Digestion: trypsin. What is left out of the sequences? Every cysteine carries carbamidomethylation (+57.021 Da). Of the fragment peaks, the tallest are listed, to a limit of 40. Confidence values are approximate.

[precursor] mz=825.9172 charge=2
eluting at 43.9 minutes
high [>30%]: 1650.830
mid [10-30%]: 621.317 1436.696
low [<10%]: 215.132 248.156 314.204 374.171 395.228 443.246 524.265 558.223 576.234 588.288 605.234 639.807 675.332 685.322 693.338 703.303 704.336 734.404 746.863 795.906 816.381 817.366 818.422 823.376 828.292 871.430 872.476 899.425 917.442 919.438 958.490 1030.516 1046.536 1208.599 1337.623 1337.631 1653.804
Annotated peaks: 248.156 is y2 +TK, 395.228 is y3 +F, 524.265 is y4 +E, 621.317 is y5 +P, 734.404 is y6 +I, 958.490 is y8 +SH, 1208.599 is y10 +YS, 1337.631 is y11 +E, 1436.696 is y12 +V, 314.204 is b3 +TIV, 443.246 is b4 +E, 693.338 is b6 +YS, 917.442 is b8 +SH, 1030.516 is b9 +I, 588.288 is b5-H2O, 675.332 is b6-H2O, 899.425 is b8-H2O, 1650.830 is precursor
Possible sequences:
1. TIVEYSSHIPEFTK, confident
Modifications: none | Monoisotopic mass: 1649.8301 Da | Bond coverage: 9 of 13 | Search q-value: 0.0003 | Measured neutral mass: 1649.820 Da | Cleavage: one end was not made by the enzyme | Order not fixed by the main ion series: T1-I2, Y5-S6, S7-H8, T13-K14